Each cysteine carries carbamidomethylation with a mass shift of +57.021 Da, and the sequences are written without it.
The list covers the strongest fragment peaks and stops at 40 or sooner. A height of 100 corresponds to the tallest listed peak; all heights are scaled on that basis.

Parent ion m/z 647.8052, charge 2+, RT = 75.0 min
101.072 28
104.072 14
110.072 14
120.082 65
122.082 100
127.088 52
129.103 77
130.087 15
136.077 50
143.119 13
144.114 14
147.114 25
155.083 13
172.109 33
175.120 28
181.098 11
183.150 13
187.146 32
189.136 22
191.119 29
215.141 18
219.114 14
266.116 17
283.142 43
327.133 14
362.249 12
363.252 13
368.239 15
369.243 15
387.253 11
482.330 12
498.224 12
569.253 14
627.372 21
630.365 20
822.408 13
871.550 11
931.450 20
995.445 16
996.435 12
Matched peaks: nothing assigned
Ranked matches: none found

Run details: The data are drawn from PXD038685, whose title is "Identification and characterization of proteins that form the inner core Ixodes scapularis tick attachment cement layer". Species in the dataset: Ixodes scapularis and Oryctolagus cuniculus. Sample details: extract: urea protein extract, trypsin digest. Cleaved with trypsin. Instrument = Q Exactive HF.